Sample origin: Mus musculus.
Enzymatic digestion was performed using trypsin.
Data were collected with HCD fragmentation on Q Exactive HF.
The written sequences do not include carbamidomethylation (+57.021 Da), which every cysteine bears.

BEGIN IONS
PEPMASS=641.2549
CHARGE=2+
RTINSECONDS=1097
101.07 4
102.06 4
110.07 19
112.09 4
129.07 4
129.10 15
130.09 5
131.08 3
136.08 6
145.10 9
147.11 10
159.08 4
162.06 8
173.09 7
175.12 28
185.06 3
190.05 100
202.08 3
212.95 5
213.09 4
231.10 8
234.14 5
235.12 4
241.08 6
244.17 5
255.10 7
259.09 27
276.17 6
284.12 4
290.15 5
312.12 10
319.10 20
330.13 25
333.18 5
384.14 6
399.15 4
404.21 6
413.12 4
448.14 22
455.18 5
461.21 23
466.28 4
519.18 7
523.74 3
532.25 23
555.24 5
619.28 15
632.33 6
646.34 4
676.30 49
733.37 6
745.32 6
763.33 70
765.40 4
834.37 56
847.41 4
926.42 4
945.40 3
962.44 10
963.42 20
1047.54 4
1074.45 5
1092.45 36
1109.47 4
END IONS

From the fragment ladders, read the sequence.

For the precursor at m/z 641.2549 in charge state 2+, the neutral mass is 1280.495 Da.

We read the y series from the C-terminus, starting from water plus a proton (19.018):
y1 175.12: +156.10 = R
y2 290.15: +115.03 = D
y4 461.21: +171.06 = tentatively G + N, order unknown
y5 532.25: +71.04 = A
y6 619.28: +87.03 = S
y7 676.30: +57.02 = G
y8 763.33: +87.03 = S
y9 834.37: +71.04 = A
y10 963.42: +129.05 = E
y11 1092.45: +129.03 = E
From the final y ion to the full peptide (MH+): 189.05 = M(+15.99) with the terminal +42.01

b series, reading in from the N-terminus, initial value a proton (1.007):
b1 190.05: +189.04 = M(+15.99) with the terminal +42.01
b2 319.10: +129.05 = E
b3 448.14: +129.04 = E
b4 519.18: +71.04 = A

Result: [+42.0106]-M[+15.9949]EEASGSA<171.06>DR, incomplete where a mass is shown.

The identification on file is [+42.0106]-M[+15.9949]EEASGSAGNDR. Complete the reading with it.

171.06: GN, 171.064 by calculation
Its calculated mass is 1280.494 Da, and the precursor gives 1280.495.

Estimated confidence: 99%
Marked peaks: 175.12 is y1 +R, 290.15 is y2 +D, 461.21 is y4 +GN, 532.25 is y5 +A, 619.28 is y6 +S, 676.30 is y7 +G, 763.33 is y8 +S, 834.37 is y9 +A, 963.42 is y10 +E, 1092.45 is y11 +E, 190.05 is b1 +[+42.0106]-M[+15.9949], 319.10 is b2 +E, 448.14 is b3 +E, 519.18 is b4 +A, 745.32 is y8-H2O, 945.40 is y10-H2O, 1074.45 is y11-H2O, 255.10 is b2-CH4SO, 384.14 is b3-CH4SO, 455.18 is b4-CH4SO, 162.06 is a1, 101.07 is internal AG-CO, 129.07 is internal AG, 131.08 is internal AS-CO, 159.08 is internal AS, 231.10 is internal EE-CO, 241.08 is internal EE-H2O, 259.09 is internal EE, 312.12 is internal EEA-H2O, 330.13 is internal EEA, 102.06 is E immonium, 112.09 is R-NH3 immonium
Likely interfering peptide: TAM[+15.9949]DNSEIAGEK, charge 2, m/z 641.29; its peaks: 147.11 is y1, 173.09 is b2, 333.18 is y3, 404.21 is y4, 646.34 is y6, 733.37 is y7, 847.41 is y8, 962.44 is y9, 1109.47 is y10